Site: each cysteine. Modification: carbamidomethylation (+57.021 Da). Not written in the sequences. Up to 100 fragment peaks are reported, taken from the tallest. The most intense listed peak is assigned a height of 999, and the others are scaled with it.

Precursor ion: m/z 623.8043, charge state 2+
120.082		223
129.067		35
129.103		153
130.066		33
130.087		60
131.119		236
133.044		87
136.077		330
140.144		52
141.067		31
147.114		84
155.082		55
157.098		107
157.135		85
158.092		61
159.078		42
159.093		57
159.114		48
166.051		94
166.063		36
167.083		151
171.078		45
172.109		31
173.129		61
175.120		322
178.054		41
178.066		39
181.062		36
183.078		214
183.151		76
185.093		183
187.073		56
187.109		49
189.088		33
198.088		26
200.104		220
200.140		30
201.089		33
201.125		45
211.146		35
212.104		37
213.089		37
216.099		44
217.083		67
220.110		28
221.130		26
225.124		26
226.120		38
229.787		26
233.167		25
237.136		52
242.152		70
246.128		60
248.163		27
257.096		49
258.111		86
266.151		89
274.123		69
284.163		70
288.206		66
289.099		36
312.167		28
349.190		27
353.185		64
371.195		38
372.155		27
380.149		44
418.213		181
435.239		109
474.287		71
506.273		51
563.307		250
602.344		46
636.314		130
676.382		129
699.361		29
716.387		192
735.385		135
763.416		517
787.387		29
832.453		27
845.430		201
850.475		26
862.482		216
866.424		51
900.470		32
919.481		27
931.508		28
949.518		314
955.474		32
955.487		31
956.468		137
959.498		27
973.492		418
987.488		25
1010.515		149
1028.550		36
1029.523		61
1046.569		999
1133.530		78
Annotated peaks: y1 +R (175.12), y2 +L (288.21), y3 +W (474.29), y4 +Q (602.34), y5 +N (716.39), y6 +E (845.43), y7 +Q (973.49), y8 +C (1133.53), b2 +LC (274.12), y1-17 (158.09), y5-17 (699.36), y7-18 (955.47), y7-17 (956.47), a2 (246.13), immonium C(cam) (133.04), immonium W (159.09)
Proposed peptide: LCQENQWLR (99%)
PTMs: only the fixed ones
Formula: C53H83N17O16S
Error: +1.3 ppm
Bond coverage: 8 of 8
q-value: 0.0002
Residues the ladder does not order: none

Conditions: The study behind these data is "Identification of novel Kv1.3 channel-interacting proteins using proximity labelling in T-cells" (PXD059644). Biological source: Homo sapiens. Recorded for this sample: strain: Jurkat clone E6-1; material: cells; medium: RPMI-1640 with 10% FBS. The protease used was trypsin. The mass spectrometer used for acquisition was Q Exactive. Fragment peaks have been charge-reduced to 1+ wherever their charge could be determined.